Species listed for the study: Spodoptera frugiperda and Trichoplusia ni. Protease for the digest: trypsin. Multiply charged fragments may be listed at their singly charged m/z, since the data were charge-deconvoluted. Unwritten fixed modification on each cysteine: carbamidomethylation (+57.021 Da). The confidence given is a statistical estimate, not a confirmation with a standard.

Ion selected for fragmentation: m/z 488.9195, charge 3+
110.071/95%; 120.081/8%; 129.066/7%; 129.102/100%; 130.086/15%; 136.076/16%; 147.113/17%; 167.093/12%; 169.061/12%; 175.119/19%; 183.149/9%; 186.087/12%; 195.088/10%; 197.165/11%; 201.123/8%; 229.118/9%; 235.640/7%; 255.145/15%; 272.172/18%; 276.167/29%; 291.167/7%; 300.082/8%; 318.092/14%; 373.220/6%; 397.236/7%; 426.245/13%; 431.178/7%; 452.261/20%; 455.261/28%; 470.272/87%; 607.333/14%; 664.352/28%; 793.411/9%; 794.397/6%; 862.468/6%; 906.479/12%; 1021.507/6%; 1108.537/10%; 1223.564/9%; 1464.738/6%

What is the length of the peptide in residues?
The peptide is 13 residues long.

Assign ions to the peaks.
| m/z | ion |
|---|---|
| 175.119 | y1+ +R |
| 272.172 | y2+ +P |
| 373.220 | y3+ +T |
| 470.272 | y4+ +P |
| 235.640 | y4++ |
| 607.333 | y5+ +H |
| 664.352 | y6+ +G |
| 906.479 | y8+ +LE |
| 1021.507 | y9+ +D |
| 1108.537 | y10+ +S |
| 1223.564 | y11+ +D |
| 255.145 | y2-NH3+ |
| 452.261 | y4-H2O+ |
| 1464.738 | p+ |
| 167.093 | internal-GH-CO |
| 195.088 | internal-GH |
| 201.123 | internal-LD-CO |
| 229.118 | internal-LD |
| 300.082 | internal-DSD-H2O |
| 318.092 | internal-DSD |
| 431.178 | internal-LDSD |
| 110.071 | immonium H |

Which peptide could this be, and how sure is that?
KLDSDLEGHPTPR, very high, 99%